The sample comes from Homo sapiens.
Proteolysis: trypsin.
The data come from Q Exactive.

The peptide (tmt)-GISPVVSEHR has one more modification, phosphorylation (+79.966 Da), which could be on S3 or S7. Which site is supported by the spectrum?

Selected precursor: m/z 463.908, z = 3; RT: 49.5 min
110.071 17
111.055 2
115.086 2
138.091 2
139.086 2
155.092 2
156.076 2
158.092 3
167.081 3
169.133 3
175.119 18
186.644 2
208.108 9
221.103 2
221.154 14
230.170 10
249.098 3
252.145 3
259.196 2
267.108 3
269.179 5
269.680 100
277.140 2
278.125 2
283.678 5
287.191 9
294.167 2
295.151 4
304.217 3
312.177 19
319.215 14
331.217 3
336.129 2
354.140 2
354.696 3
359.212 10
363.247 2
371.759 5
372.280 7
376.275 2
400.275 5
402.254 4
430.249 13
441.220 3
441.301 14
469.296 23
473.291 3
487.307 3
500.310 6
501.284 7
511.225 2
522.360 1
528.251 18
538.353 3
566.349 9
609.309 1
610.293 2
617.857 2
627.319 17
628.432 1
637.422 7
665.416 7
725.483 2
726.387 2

The residue carrying it is S3: (tmt)-GIS(ph)PVVSEHR. The ion evidence from y4 at 528.251, y5 at 627.319 and y6 at 726.387 matches a modified S3 and not a modification on S7.

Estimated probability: 99%
Matched peaks:
H immonium 110.071
y1-NH3 158.092
y1 175.119
tag ion 230.170
a1 259.196
b1 287.191
y2-H2O 294.167
y2-NH3 295.151
y2 312.177
int SEH-H2O 336.129
int SEH 354.140
y6-H2O++ 354.696
a2 372.280
b2 400.275
y3 441.220
b3-H3PO4 469.296
y4-NH3 511.225
y4 528.251
b4-H3PO4 566.349
y5-H2O 609.309
y5-NH3 610.293
y5 627.319
b5-H3PO4 665.416
y6 726.387